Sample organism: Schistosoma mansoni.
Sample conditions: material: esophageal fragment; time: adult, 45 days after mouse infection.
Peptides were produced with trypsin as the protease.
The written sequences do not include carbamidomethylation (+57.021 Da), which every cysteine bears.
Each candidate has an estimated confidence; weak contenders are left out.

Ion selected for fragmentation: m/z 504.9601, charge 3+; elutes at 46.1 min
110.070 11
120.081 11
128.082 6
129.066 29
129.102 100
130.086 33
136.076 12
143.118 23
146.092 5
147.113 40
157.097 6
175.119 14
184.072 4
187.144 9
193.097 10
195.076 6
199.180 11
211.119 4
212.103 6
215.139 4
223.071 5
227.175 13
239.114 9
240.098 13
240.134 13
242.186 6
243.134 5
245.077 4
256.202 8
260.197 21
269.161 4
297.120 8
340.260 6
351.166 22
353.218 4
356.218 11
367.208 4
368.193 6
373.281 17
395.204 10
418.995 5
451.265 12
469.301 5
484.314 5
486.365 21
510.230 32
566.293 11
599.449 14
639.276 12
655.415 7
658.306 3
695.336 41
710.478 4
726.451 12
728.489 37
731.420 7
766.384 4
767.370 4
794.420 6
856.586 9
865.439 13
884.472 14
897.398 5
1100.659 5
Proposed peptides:
1. QQGVDEKEILLLK 99%
Mods: none
Elemental formula: C67H117N17O22
Precursor mass error: +1.7 ppm
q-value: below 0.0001
Precursor neutral mass: 1511.858 Da
Matched peaks: 129.102 y1-H2O+ | 130.086 y1-NH3+ | 147.113 y1+ | 187.144 y3++ | 239.114 b2-H2O+ | 240.098 b2-NH3+ | 242.186 y2-H2O+ | 260.197 y2+ | 297.120 b3-NH3+ | 340.260 int ILL | 356.218 int EIL | 373.281 y3+ | 395.204 b4-H2O+ | 469.301 int EILL | 484.314 y8-H2O++ | 486.365 y4+ | 510.230 b5-H2O+ | 599.449 y5+ | 639.276 b6-H2O+ | 710.478 y6-H2O+ | 728.489 y6+ | 767.370 b7-H2O+ | 856.586 y7+ | 897.398 b8-NH3+ | 1100.659 y9+